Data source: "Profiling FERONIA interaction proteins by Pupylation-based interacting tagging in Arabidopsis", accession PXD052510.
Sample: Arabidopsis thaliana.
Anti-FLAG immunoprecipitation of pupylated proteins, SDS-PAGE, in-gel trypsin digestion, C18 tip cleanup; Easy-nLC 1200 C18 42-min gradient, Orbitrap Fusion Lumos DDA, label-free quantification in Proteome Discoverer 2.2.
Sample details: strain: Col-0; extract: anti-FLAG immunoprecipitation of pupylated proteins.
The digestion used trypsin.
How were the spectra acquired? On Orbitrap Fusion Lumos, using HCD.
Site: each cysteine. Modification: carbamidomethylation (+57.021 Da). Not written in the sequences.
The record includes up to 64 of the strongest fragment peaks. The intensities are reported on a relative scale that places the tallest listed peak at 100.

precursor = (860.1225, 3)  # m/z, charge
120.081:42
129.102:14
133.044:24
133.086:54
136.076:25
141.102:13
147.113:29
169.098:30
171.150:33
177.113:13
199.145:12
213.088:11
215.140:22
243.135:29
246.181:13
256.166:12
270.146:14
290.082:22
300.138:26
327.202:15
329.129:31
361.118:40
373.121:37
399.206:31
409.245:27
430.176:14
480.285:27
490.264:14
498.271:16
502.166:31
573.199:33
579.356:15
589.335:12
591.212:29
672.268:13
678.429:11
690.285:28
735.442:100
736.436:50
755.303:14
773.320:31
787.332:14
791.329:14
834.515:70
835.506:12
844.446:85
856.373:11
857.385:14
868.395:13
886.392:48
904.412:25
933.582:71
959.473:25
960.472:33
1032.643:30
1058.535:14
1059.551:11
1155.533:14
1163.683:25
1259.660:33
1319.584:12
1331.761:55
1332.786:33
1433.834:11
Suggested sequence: ETCEAVTIIETPAMVVVGVVAYVK (confident)
PTMs: only the fixed ones
Formula: C115H192N26O36S2
Theoretical neutral mass: 2577.3434 Da
Error: +0.9 ppm
Bond coverage: 16 of 23
Annotated peaks:
y1-H2O: 129.102
imm C(cam): 133.044
imm Y: 136.076
internal PA-CO: 141.102
y1: 147.113
internal PA: 169.098
internal VV-CO: 171.150
internal VV: 199.145
b2-H2O: 213.088
internal TI: 215.140
internal IE: 243.135
y2: 246.181
internal VVG: 256.166
internal TPA: 270.146
internal CE: 290.082
internal PAM: 300.138
internal GVVA: 327.202
internal CEA: 361.118
b3-H2O: 373.121
internal PAMV: 399.206
y3: 409.245
y4: 480.285
b4-H2O: 502.166
b5-H2O: 573.199
y5: 579.356
b5: 591.212
b6-H2O: 672.268
y6: 678.429
b6: 690.285
y7: 735.442
b7-H2O: 773.320
b7: 791.329
y8: 834.515
b8-H2O: 886.392
b8: 904.412
y9: 933.582
y10: 1032.643
y11: 1163.683
y13: 1331.761